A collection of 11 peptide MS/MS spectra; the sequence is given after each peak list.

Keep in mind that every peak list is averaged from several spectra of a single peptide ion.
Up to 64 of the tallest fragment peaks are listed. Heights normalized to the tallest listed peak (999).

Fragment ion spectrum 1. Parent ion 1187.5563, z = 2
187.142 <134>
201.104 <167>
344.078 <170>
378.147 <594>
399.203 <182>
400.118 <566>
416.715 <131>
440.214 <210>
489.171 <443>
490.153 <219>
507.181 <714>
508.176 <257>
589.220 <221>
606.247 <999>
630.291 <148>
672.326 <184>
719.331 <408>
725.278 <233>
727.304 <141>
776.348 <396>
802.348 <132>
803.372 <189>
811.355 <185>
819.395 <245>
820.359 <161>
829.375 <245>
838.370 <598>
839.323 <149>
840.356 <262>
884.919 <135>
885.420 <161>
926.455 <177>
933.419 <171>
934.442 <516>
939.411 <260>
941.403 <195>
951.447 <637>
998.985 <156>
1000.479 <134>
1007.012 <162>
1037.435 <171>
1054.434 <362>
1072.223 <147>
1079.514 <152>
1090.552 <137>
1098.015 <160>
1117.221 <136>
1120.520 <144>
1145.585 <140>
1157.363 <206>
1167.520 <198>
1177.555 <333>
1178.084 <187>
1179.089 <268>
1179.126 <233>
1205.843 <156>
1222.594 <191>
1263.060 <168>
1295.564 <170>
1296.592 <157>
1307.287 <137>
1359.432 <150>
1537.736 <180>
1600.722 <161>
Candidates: {"TATFC[Carbamidomethyl]SGILQQLDYGLVEC[Carbamidomethyl]QA": "99%"}
Peak assignments: y3 378.147; y4-H2O 489.171; y4-NH3 490.153; y4 507.181; y4 13C 508.176; y5-NH3 589.220; y5 606.247; y6 719.331; b7 725.278; y7 776.348; b8-H2O 820.359; b8 838.370; b9-H2O 933.419; y8 939.411; b9 951.447; y9 1054.434; b10 1079.514; y10 1167.520; y11 1295.564

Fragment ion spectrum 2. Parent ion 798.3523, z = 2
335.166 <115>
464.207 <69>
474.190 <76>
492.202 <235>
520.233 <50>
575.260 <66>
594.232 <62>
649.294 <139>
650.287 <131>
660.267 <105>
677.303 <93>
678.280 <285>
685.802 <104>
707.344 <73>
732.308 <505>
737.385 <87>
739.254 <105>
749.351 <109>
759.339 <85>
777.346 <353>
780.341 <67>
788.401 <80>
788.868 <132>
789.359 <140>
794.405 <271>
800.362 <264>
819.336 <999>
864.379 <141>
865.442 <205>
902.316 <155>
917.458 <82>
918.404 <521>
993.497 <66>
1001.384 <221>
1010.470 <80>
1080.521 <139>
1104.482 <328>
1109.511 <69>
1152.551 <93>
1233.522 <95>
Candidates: {"TGGFEWVSPDETDR": "90%"}
Peak assignments: a5 464.207; b5-H2O 474.190; b5 492.202; y4 520.233; a6 650.287; b6-H2O 660.267; b6 678.280; y6 732.308; a7 749.351; b7-H2O 759.339; b7 777.346; y7 819.336; b8 864.379; y8 918.404; y9 1104.482; y10 1233.522

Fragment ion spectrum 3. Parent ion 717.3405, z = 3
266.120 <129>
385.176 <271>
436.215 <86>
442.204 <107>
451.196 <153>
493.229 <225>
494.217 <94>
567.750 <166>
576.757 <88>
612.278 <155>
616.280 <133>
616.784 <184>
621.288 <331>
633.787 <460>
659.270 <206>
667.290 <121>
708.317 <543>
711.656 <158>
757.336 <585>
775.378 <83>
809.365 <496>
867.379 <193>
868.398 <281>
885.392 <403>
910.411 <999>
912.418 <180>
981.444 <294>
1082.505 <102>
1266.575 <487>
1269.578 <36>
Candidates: {"QANATNGVQPSTATTSQGSSSR": "90%"}
Peak assignments: b4 385.176; y4 436.215; y5 493.229; y12-NH3 2+ 576.757; y6 621.288; y13 2+ 633.787; y7 708.317; precursor-NH3 3+ 711.656; y8 809.365; b9-NH3 867.379; y9 910.411; y11 1082.505; y13 1266.575

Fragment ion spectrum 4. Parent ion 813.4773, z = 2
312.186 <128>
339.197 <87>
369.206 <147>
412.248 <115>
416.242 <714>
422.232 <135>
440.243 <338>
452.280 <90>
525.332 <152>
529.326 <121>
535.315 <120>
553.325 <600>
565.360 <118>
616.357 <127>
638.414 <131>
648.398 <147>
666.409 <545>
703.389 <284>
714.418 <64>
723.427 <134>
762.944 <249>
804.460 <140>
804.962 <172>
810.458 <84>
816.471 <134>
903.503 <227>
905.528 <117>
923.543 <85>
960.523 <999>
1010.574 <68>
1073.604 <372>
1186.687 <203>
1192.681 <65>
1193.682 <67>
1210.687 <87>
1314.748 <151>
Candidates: {"TPIGALLGSLSSLPATK": "99%"}
Peak assignments: b3 312.186; int(PIGA) 339.197; b4 369.206; a5 412.248; y4 416.242; b5-H2O 422.232; b5 440.243; int(PIGAL) 452.280; a6 525.332; y5 529.326; b6-H2O 535.315; b6 553.325; int(PIGALL) 565.360; y6 616.357; a7 638.414; b7-H2O 648.398; b7 666.409; y7 703.389; y15 2+ 714.418; b8 723.427; y16 2+ 762.944; precursor-H2O 2+ 804.460; precursor-H2O 2+ 13C 804.962; b9 810.458; y8 816.471; y9 903.503; b10-H2O 905.528; b10 923.543; y10 960.523; b11 1010.574; y11 1073.604; y12 1186.687; b13-H2O 1192.681; b13-H2O 13C 1193.682; b13 1210.687; y14 1314.748

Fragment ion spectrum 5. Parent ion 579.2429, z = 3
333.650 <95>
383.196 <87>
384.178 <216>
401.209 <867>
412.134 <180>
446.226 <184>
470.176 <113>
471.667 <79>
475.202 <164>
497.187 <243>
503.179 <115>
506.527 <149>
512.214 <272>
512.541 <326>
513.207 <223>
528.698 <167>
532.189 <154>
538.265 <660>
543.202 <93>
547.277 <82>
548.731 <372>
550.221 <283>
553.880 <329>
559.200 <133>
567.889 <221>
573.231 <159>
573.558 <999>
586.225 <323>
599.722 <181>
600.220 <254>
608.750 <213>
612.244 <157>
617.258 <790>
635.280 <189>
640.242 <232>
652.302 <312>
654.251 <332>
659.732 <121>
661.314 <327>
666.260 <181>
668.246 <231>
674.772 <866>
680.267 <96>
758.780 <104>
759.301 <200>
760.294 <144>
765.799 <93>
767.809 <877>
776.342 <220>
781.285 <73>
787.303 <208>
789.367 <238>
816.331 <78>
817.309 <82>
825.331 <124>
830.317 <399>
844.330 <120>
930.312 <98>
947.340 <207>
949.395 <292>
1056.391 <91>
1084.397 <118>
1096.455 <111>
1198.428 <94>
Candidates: {"SNWDHFC[Carbamidomethyl]HNHPER": "99%"}
Peak assignments: y3-H2O 383.196; y3-NH3 384.178; y3 401.209; int(C[Carbamidomethyl]HN) 412.134; y7 2+ 475.202; b4 503.179; y11 3+ 512.214; y11 3+ 13C 512.541; y4 538.265; y8 2+ 548.731; y12 3+ 550.221; int(FC[Carbamidomethyl]HN) 559.200; precursor-H2O 3+ 573.231; precursor-NH3 3+ 573.558; int(WDHF) 586.225; b9 2+ 599.722; b9 2+ 13C 600.220; y9-NH3 2+ 608.750; a5 612.244; y9 2+ 617.258; y5-NH3 635.280; b5 640.242; y5 652.302; b10-NH3 2+ 659.732; y10-NH3 2+ 666.260; b10 2+ 668.246; y10 2+ 674.772; y11-NH3 2+ 759.301; y11 2+ 767.809; b12 2+ 781.285; b6 787.303; y6 789.367; y12-NH3 2+ 816.331; b7-NH3 930.312; b7 947.340; y7 949.395; a8 1056.391; b8 1084.397; y8 1096.455; b9 1198.428

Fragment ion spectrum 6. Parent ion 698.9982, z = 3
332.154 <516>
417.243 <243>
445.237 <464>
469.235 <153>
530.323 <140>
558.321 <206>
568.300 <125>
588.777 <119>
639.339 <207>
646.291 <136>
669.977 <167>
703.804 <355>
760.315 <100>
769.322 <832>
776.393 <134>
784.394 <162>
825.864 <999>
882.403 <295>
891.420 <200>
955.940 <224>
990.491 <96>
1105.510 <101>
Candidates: {"SPFIIMDDADVDHAVELAH": "99%"}
Peak assignments: b3 332.154; a4 417.243; b4 445.237; y4 469.235; a5 530.323; b5 558.321; y5 568.300; y11 2+ 588.777; y6 639.339; y12 2+ 646.291; y18 3+ 669.977; y13 2+ 703.804; y14-H2O 2+ 760.315; y14 2+ 769.322; y7 776.393; y15 2+ 825.864; y16 2+ 882.403; y8 891.420; y17 2+ 955.940; y9 990.491

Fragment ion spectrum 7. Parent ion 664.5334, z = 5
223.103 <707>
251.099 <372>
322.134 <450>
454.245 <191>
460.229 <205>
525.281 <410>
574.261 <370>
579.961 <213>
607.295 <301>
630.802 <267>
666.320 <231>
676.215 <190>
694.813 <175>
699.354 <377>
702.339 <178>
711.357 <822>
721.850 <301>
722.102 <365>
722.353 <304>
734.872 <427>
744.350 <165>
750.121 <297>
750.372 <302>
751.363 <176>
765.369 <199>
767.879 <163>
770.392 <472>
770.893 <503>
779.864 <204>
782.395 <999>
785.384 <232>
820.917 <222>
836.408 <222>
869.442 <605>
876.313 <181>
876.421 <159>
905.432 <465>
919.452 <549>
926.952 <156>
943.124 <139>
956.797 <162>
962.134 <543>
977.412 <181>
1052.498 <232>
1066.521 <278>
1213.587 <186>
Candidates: {"SYALGLSC[Carbamidomethyl]IHIHNDPTAAALFFHAWAAAHR": "99%"}
Peak assignments: a2 223.103; b2 251.099; b3 322.134; y4 454.245; y8 2+ 460.229; y5 525.281; y16 3+ 579.961; y10 2+ 607.295; y12 2+ 699.354; y6 711.357; y13 2+ 734.872; y7-NH3 765.369; y14 2+ 770.392; y14 2+ 13C 770.893; y7 782.395; y21 3+ 785.384; y15 2+ 820.917; y16 2+ 869.442; y23 3+ 876.421; y24 3+ 905.432; y8 919.452; y17 2+ 926.952; y25 3+ 943.124; y26 3+ 962.134; y19 2+ 1052.498; y9 1066.521; y10 1213.587

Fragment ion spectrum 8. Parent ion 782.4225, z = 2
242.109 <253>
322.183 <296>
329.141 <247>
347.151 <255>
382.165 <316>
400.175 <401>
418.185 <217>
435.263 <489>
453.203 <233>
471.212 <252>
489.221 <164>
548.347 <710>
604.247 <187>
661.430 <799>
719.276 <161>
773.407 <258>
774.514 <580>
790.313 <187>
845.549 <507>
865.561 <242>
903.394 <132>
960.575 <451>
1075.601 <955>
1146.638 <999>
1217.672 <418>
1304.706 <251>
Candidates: {"STASAADDALLLLFR": "99%"}
Peak assignments: b3-H2O 242.109; y2 322.183; b4-H2O 329.141; b4 347.151; b5-H2O 400.175; b5 418.185; y3 435.263; b6-H2O 471.212; b6 489.221; y4 548.347; b7 604.247; y5 661.430; b8 719.276; precursor-H2O 2+ 773.407; y6 774.514; b9 790.313; y7 845.549; b10 903.394; y8 960.575; y9 1075.601; y10 1146.638; y11 1217.672; y12 1304.706

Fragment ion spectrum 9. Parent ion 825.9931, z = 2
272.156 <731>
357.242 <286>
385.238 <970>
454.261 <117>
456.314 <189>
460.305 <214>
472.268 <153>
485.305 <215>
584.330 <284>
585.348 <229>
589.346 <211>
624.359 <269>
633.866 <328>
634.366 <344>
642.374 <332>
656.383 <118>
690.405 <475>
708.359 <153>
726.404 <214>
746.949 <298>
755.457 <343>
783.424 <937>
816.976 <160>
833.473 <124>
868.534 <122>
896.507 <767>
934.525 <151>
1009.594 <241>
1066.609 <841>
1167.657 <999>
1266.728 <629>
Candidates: {"SALIVTGILGHEILSK": "99%"}
Peak assignments: b3 272.156; a4 357.242; b4 385.238; y4 460.305; y11 2+ 584.330; b6 585.348; y5 589.346; b7-H2O 624.359; y12 2+ 633.866; y12 2+ 13C 634.366; b7 642.374; y13 2+ 690.405; y6 726.404; y14 2+ 746.949; b8 755.457; y7 783.424; precursor-H2O 2+ 816.976; b9 868.534; y8 896.507; y9 1009.594; y10 1066.609; y11 1167.657; y12 1266.728

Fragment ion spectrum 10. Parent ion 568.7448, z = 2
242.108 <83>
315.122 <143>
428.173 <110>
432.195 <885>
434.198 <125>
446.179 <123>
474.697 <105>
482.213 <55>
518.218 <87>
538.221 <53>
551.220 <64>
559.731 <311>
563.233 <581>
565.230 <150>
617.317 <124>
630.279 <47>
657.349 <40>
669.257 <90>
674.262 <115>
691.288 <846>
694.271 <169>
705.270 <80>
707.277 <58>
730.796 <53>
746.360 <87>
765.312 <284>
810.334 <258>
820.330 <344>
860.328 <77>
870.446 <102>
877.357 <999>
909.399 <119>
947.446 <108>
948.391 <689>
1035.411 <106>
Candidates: {"TSAGEQMPC[Carbamidomethyl]R": "99%"}
Peak assignments: b3-H2O 242.108; int(GEQ) 315.122; b5-H2O 428.173; y3 432.195; b5 446.179; y8 2+ 474.697; y9 2+ 518.218; precursor-H2O 2+ 559.731; y4 563.233; y5-NH3 674.262; y5 691.288; b7 705.270; y6 820.330; y7-NH3 860.328; y7 877.357; y8 948.391; y9 1035.411

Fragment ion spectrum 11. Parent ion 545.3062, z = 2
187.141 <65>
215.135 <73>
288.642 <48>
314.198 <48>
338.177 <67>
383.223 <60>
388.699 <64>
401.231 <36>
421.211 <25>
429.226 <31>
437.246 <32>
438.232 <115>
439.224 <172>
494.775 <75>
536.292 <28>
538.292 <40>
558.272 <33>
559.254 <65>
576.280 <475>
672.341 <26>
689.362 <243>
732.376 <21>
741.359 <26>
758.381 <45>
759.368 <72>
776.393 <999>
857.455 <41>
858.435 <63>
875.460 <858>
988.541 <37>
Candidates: {"TLVSIHTYR": "99%"}
Peak assignments: a2 187.141; b2 215.135; y4 2+ 288.642; b3 314.198; y2 338.177; b4-H2O 383.223; y6 2+ 388.699; b4 401.231; y3-H2O 421.211; y7-H2O 2+ 429.226; int(VSIH) 437.246; y7 2+ 438.232; y3 439.224; y8 2+ 494.775; precursor-H2O 2+ 536.292; y4-H2O 558.272; y4-NH3 559.254; y4 576.280; y5-NH3 672.341; y5 689.362; y6-H2O 758.381; y6-NH3 759.368; y6 776.393; y7-H2O 857.455; y7-NH3 858.435; y7 875.460; y8 988.541

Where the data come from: The sample material stems from Zea mays. Precursors were fragmented using CID.